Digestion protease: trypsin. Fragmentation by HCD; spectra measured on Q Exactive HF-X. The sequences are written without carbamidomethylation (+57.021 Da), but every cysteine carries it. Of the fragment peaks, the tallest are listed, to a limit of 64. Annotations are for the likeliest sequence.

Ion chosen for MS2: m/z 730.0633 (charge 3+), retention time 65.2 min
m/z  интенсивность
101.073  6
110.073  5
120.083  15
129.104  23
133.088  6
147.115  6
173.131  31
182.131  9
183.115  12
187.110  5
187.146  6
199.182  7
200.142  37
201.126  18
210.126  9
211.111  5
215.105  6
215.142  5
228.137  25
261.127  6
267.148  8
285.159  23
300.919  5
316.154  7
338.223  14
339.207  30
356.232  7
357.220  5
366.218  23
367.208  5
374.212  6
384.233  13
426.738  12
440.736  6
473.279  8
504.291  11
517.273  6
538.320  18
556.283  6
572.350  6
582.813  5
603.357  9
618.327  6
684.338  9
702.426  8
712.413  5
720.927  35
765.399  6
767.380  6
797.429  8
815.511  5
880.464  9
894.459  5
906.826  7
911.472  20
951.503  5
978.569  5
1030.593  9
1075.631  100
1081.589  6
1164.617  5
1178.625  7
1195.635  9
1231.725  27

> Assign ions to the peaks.
y1 +K 147.115; y4 +DFF 556.283; y5 +Q 684.338; y6 +L 797.429; y7 +N 911.472; y9 +GL 1081.589; y10 +N 1195.635; b2 +VN[Deamidated] 215.105; b3 +T 316.154; b7 767.380; b8 +I 880.464; b8++ 440.736; b11 +LNG 1164.617; b11++ 582.813; y1-H2O 129.104; a2 187.110; immonium Q 101.073; immonium H 110.073; immonium F 120.083

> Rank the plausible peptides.
VN[Deamidated]TISHNILNGLNLQDFFK 98%

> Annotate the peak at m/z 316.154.
The peak at m/z 316.154 belongs to b3, i.e. the first 3 residues (VNT), charge 1+.

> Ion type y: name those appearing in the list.
y1, y4, y5, y6, y7, y9 and y10.

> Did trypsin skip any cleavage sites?
There are none.